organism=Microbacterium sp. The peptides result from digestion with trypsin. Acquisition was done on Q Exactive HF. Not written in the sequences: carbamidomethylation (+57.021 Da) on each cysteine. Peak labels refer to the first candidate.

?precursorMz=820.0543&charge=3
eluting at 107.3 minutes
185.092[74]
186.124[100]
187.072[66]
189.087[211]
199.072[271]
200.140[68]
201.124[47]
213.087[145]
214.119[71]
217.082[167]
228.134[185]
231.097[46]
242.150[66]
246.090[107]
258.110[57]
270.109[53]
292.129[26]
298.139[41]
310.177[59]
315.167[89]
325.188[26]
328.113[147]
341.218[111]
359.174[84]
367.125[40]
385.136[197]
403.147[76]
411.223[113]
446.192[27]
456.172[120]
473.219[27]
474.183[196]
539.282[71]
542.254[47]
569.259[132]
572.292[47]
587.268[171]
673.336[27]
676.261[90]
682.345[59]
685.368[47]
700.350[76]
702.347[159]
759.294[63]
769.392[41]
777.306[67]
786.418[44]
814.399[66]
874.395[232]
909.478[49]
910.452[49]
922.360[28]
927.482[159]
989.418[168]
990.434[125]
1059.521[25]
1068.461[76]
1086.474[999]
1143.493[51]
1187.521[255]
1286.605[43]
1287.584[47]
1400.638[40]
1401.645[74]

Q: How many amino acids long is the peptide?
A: Its length is 22 residues.

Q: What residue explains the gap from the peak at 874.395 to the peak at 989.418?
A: Peak-to-peak difference 115.023; matches aspartate (D), residue mass 115.027.

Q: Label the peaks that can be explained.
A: 310.177 [y2] | 411.223 [y3] | 539.282 [y4] | 702.347 [y5] | 874.395 [y7] | 989.418 [y8] | 1086.474 [y9] | 1187.521 [y10] | 1286.605 [y11] | 1400.638 [y12] | 217.082 [b2] | 403.147 [b4] | 474.183 [b5] | 587.268 [b6] | 700.350 [b7] | 814.399 [b8] | 927.482 [b9] | 1068.461 [y9-H2O] | 199.072 [b2-H2O] | 328.113 [b3-H2O] | 385.136 [b4-H2O] | 456.172 [b5-H2O] | 569.259 [b6-H2O] | 682.345 [b7-H2O] | 909.478 [b9-H2O] | 910.452 [b9-NH3] | 189.087 [a2] | 446.192 [a5] | 185.092 [internal PD-CO] | 186.124 [internal NV-CO] | 187.072 [internal EG] | 200.140 [internal LN-CO] | 201.124 [internal VT] | 213.087 [internal PD] | 214.119 [internal NV] | 228.134 [internal LN] | 231.097 [internal TE] | 242.150 [internal GAL] | 246.090 [internal MN] | 258.110 [internal EGA] | 270.109 [internal PDG] | 292.129 [internal YQ] | 315.167 [internal NVT] | 341.218 [internal LLN] | 359.174 [internal NLM] | 473.219 [internal NLMN] | 676.261 [internal PDGDYQ]

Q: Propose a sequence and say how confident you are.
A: DTEGALLNLMNVTPDGDYQTYK (99%)

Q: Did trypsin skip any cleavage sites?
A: It has none.

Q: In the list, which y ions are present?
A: y2, y3, y4, y5, y7, y8, y9, y10, y11 and y12.

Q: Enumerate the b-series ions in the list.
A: b2, b4, b5, b6, b7, b8 and b9.